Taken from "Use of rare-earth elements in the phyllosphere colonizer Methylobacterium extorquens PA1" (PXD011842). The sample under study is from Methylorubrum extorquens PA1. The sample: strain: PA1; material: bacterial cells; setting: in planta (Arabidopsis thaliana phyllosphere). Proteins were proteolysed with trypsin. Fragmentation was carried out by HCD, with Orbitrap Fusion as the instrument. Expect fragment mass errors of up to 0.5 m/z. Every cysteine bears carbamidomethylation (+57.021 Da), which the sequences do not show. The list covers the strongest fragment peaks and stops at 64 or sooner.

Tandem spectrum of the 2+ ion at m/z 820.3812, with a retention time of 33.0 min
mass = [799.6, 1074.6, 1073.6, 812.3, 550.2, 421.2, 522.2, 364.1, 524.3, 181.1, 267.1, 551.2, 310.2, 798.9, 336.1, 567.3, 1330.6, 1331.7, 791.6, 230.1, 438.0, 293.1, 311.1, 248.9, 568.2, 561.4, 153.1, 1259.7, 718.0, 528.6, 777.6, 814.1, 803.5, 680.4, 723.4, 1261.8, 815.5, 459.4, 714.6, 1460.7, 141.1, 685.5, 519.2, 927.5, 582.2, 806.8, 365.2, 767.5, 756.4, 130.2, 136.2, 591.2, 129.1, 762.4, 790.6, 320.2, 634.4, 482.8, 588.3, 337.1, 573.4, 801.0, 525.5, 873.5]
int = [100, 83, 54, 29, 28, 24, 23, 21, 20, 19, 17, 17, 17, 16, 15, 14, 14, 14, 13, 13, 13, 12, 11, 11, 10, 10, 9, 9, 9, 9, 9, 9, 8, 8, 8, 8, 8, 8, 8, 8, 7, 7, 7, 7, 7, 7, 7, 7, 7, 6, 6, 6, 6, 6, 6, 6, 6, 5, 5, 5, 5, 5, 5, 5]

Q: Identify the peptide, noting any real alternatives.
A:
- (carb)-HEAGEPDTATEQALK (90%)

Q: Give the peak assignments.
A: 1073.6: y10, 550.2: b5-NH3, 421.2: b4-NH3, 181.1: b1, 310.2: b2, 567.3: b5, 1330.6: y13, 1331.7: y13 M+1, 293.1: b2-NH3, 153.1: a1, 1259.7: y12, 459.4: y4, 130.2: y1-NH3, 129.1: y1-H2O, 588.3: y5

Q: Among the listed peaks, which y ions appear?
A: y4, y5, y10, y12 and y13.

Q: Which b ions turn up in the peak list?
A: b1, b2 and b5.

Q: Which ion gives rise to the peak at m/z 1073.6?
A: What appears at m/z 1073.6 is y10, namely the last 10 residues (PDTATEQALK), charge 1+.

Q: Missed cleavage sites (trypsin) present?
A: No missed cleavages.